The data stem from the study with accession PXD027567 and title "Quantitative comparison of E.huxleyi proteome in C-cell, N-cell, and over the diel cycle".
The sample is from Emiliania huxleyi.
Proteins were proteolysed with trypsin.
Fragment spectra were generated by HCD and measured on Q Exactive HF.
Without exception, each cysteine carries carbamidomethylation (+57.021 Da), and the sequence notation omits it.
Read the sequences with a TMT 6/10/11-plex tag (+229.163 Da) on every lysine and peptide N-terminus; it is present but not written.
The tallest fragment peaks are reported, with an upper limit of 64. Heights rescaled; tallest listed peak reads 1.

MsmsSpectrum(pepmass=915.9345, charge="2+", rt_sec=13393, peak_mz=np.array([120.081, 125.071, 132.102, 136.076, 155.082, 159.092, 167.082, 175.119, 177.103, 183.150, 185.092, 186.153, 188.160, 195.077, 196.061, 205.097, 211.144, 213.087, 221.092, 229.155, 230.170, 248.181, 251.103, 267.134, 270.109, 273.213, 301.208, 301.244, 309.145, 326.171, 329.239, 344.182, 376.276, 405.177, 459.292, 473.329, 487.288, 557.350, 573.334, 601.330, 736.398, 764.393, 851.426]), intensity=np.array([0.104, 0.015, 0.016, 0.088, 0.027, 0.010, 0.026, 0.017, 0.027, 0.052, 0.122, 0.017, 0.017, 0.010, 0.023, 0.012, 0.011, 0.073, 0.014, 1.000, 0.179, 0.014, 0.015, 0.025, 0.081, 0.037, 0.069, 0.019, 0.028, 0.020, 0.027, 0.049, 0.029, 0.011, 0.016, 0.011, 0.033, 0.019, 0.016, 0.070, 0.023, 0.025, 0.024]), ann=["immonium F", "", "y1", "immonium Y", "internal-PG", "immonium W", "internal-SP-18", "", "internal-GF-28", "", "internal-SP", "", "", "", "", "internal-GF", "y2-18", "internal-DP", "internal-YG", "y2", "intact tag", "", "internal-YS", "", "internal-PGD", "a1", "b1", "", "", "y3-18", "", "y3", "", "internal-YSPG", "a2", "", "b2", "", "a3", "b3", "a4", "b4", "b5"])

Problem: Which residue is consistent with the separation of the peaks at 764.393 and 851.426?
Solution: The two peaks differ by 87.033; this matches serine (S), residue mass 87.032.

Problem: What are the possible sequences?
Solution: AWNYSPGDYGFDPL [99%]

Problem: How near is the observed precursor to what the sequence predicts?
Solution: Calculated m/z 915.9305 implies an error of +4.4 ppm.

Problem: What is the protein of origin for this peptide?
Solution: Light harvesting protein (Lhcf46_1, R1DB89), residues 195 to 208.

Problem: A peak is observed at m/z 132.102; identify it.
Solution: m/z 132.102 is assigned as y1, that is, the last residue (L), charge 1+.